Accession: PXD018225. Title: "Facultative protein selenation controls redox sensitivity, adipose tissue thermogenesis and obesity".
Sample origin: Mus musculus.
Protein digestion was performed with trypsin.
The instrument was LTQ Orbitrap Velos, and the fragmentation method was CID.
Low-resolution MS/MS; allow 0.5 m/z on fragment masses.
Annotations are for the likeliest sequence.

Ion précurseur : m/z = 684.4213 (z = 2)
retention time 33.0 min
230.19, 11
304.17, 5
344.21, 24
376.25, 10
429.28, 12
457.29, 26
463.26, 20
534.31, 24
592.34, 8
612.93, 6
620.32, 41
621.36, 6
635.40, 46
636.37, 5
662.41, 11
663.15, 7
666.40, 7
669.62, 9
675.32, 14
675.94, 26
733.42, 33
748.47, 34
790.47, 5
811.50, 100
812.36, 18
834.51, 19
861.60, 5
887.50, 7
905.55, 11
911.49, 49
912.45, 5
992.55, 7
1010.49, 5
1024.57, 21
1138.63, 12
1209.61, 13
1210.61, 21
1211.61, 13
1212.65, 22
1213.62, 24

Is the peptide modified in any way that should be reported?
Yes. The peptide carries the following: a TMT 6/10/11-plex tag on the N-terminus and a TMT 6/10/11-plex tag on K8.

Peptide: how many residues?
Number of residues: 8.

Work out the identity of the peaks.
y1 +K[TMT6plex] (376.25) | y2 +S (463.26) | y3 +A (534.31) | y4 +T (635.40) | y5 +L (748.47) | y6 +Y (911.49) | y7 +L (1024.57) | b1 +[TMT6plex]-N (344.21) | b2 +L (457.29) | b3 +Y (620.32) | b4 +L (733.42) | b5 +T (834.51) | b6 +A (905.55) | b7 +S (992.55) | b6-H2O (887.50) | a2 (429.28) | a3 (592.34) | precursor-H2O²⁺ (675.32) | b3 isotope (621.36) | y4 isotope (636.37) | y6 isotope (912.45)

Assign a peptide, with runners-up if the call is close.
[TMT6plex]-NLYLTASK[TMT6plex] (almost certain)

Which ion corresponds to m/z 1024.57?
Peak m/z 1024.57 -> y7: the last 7 residues (LYLTASK), charge 1+.

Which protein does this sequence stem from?
Ras-related protein Rab-34 (Rab34, Q64008), residues 245 to 252 (not unique: other genes encoding it, 1).